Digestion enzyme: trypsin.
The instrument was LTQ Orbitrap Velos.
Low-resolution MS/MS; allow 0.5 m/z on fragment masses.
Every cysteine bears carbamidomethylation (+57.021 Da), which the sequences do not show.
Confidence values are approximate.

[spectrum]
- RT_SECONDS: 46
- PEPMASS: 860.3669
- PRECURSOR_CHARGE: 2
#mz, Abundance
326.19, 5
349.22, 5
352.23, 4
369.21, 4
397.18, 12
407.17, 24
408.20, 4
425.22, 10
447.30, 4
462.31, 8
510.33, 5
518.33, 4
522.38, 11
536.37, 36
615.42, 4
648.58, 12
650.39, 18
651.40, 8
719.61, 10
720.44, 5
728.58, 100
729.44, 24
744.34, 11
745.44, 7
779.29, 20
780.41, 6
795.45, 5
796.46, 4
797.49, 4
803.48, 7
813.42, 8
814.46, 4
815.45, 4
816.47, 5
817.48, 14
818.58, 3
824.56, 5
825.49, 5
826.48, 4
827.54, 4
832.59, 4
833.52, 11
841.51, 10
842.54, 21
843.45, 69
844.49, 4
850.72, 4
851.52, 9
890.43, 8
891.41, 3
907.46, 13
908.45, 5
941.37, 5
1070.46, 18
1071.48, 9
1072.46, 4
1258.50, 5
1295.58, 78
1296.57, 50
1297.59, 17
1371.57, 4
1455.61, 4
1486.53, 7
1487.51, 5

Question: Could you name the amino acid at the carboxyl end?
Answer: The residue is lysine (K).

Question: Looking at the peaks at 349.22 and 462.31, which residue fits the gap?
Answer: Gap 113.09: leucine or isoleucine (L/I), residue mass 113.08.

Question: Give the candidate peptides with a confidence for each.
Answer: YTCPQYQEGMLDSK
Reliability: 99%

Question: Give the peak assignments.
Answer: y(3) (349.22), a(3) (397.18), b(3)-H2O (407.17), b(3) (425.22), y(4) (462.31), b(4) (522.38), y(11)++ (648.58), y(6) or b(5) (650.39), y(12)++ (728.58), y(7) or y(13)++ (779.29), b(6)-H2O (795.45), b(6) (813.42), b(6) iso1 (814.46), precursor-H2O++ (851.52), y(8)-NH3 (890.43), y(8)-NH3 iso1 (891.41), y(8) (907.46), y(8) iso1 (908.45), b(7) (941.37), b(8) or y(9) (1070.46), b(10) (1258.50), y(11) (1295.58), y(11) iso1 (1296.57), b(11) (1371.57), y(12) (1455.61), b(12) (1486.53), b(12) iso1 (1487.51)

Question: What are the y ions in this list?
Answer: y3, y4, y8, y11 and y12.